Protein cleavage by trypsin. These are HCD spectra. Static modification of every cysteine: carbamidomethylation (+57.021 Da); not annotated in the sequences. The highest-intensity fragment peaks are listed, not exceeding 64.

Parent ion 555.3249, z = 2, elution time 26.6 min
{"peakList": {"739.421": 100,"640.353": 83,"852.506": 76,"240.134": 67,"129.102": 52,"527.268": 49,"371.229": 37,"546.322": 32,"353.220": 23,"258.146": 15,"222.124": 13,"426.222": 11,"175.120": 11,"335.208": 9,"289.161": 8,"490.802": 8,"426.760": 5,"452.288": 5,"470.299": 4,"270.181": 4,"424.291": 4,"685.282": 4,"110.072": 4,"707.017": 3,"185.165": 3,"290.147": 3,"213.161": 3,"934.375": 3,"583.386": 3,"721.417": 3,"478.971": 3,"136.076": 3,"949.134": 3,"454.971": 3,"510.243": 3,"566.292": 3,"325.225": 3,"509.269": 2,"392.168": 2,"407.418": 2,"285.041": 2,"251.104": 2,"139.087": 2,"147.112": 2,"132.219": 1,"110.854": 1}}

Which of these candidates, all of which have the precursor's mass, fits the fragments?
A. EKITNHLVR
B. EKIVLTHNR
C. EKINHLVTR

Which one? B, EKIVLTHNR. Match counts for b and y ions: 7 for A, 13 for B and 7 for C.

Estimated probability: 0.99
Matched peaks:
m/z 110.072: imm(H)
m/z 175.120: y1
m/z 185.165: internal-IV-CO
m/z 213.161: internal-IV
m/z 240.134: b2-H2O
m/z 258.146: b2
m/z 289.161: y2
m/z 353.220: b3-H2O
m/z 371.229: b3
m/z 426.222: y3
m/z 426.760: y7++
m/z 452.288: b4-H2O
m/z 470.299: b4
m/z 490.802: y8++
m/z 510.243: y4-NH3
m/z 527.268: y4
m/z 546.322: precursor-H2O++
m/z 583.386: b5
m/z 640.353: y5
m/z 721.417: y6-H2O
m/z 739.421: y6
m/z 852.506: y7